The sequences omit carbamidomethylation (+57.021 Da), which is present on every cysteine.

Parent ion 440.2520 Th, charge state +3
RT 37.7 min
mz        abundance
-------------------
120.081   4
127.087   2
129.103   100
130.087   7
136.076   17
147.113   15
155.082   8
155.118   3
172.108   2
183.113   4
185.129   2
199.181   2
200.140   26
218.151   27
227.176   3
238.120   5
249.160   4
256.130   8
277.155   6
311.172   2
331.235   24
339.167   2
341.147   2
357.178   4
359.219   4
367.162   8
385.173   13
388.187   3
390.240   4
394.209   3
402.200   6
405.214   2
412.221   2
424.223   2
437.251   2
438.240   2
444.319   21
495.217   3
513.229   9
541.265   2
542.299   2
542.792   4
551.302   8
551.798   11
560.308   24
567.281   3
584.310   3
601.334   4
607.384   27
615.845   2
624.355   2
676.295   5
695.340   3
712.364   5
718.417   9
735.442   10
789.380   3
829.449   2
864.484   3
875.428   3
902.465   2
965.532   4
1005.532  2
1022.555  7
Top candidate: AKPGTEQYLLAK, confident
Modified residues: none
Molecular formula: C60H99N15O18
Calculated mass: 1317.7293 Da
Precursor mass error: +3.7 ppm
Share of listed intensity explained: 88%
Protein match: Sorting nexin-9 (SNX9, Q9Y5X1)
Taxon: Homo sapiens
Residues the ladder does not order: none
Labelled peaks:
127.087  internal PG-CO
129.103  y1-H2O+
130.087  y1-NH3+
136.076  Imm-Y
147.113  y1+
155.082  internal PG
183.113  b2-NH3+
185.129  internal LA
199.181  internal LL-CO
200.140  b2+
218.151  y2+
227.176  internal LL
238.120  internal PGT-H2O
249.160  internal YL-CO
256.130  internal PGT
277.155  internal YL
331.235  y3+
385.173  internal PGTE
390.240  internal YLL
405.214  internal QYL
437.251  b5-H2O+
438.240  b5-NH3+
444.319  y4+
513.229  internal PGTEQ
542.299  b10-H2O++
542.792  b10-NH3++
551.302  b10++
551.798  y10-NH3++
560.308  y10++
567.281  b6-NH3+
584.310  b6+
607.384  y5+
615.845  y11-NH3++
624.355  y11++
676.295  internal PGTEQY
695.340  b7-NH3+
712.364  b7+
718.417  y6-NH3+
735.442  y6+
864.484  y7+
875.428  b8+
965.532  y8+
1005.532  y9-NH3+
1022.555  y9+

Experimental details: Organism: Homo sapiens. How were the ions fragmented? By HCD.